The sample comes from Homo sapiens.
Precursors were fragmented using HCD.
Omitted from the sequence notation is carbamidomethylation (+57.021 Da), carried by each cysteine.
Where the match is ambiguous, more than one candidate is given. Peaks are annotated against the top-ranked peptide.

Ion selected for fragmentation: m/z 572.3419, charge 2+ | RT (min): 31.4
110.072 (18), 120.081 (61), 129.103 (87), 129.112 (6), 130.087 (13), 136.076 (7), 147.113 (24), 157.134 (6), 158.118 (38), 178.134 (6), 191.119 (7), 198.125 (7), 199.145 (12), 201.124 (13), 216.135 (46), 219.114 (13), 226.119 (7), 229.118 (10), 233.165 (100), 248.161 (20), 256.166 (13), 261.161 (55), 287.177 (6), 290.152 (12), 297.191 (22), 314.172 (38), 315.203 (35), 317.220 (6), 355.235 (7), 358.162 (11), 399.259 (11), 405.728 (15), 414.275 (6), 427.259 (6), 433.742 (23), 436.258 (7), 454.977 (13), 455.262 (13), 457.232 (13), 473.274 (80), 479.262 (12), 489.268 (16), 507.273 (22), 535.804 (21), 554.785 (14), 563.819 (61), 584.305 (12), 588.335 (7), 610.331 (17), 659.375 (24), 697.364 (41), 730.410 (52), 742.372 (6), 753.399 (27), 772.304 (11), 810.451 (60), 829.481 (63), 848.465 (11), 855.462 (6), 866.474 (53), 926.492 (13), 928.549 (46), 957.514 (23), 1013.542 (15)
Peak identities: y1 = 147.113 | y3 = 317.220 | y5 = 489.268 | y6 = 588.335 | y7 = 659.375 | y8 = 730.410 | y9 = 829.481 | y10 = 928.549 | b2 = 216.135 | b3 = 315.203 | b4 = 414.275 | y1-H2O = 129.103 | y1-NH3 = 130.087 | b2-H2O = 198.125 | b3-H2O = 297.191 | b9-NH3²⁺ = 405.728
Candidate: SKVVAAVGDAVK
Confidence in the match: near certain
Modified residues: none | Formula: C50H90N14O16 | Species: Homo sapiens | Neutral mass: 1142.669 Da | Residues whose order the peaks leave open: S1-K2, G8-D9, A10-V11